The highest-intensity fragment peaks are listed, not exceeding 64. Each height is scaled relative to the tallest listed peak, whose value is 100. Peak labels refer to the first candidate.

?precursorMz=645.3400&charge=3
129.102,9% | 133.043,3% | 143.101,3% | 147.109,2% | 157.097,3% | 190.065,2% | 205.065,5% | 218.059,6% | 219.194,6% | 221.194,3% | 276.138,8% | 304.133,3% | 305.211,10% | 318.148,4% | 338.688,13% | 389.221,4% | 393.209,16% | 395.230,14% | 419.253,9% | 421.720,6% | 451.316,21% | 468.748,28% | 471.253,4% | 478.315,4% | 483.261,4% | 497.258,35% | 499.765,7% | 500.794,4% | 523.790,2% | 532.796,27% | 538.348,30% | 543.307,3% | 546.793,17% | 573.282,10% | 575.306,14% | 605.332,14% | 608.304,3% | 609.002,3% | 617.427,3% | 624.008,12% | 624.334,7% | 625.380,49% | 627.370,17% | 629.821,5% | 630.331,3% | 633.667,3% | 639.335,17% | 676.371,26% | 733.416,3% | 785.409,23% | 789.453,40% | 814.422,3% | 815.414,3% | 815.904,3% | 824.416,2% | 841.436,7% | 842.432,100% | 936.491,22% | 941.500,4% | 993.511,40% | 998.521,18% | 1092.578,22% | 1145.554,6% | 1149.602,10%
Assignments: 451.316 (y1), 538.348 (y2), 625.380 (y3), 785.409 (y4), 393.209 (y4^2), 842.432 (y5), 421.720 (y5^2), 941.500 (y6), 471.253 (y6^2), 998.521 (y7), 499.765 (y7^2), 1145.554 (y8), 573.282 (y8^2), 629.821 (y9^2), 419.253 (b1), 605.332 (b2), 676.371 (b3), 789.453 (b4), 936.491 (b5), 993.511 (b6), 1092.578 (b7), 1149.602 (b8), 824.416 (y5-18), 624.008 (precursor-64^3), 639.335 (precursor-18^3), 129.102 (int GV-28), 157.097 (int GV), 190.065 (int GC[Carbamidomethyl]-28), 205.065 (int M[Oxidation]G), 218.059 (int GC[Carbamidomethyl]), 304.133 (int M[Oxidation]GV), 318.148 (int LM[Oxidation]G), 133.043 (immonium C(cam)), 305.211 (whole tag)
Candidate: [iTRAQ8plex]-NWALM[Oxidation]GVGC[Carbamidomethyl]SSK[iTRAQ8plex] (confidence 0.99)
Formula: C69[13C]14H136N22[15N]2O24S2 | Theoretical neutral mass: 1933.0011 Da | Explained intensity: 69% | Backbone bonds with an ion: 11 of 11 | Protein match: E1 ubiquitin-activating enzyme (hUba1, B7G3Z1) | Residues: 468-479

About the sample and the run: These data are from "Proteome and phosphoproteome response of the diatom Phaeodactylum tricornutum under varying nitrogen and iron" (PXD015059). The material is from Phaeodactylum tricornutum. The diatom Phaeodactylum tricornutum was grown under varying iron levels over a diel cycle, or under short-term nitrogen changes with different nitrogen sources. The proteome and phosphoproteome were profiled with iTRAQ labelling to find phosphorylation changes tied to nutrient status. Recorded for this sample: material: cells. Digestion enzyme: trypsin. The measurements were made on LTQ Orbitrap Velos.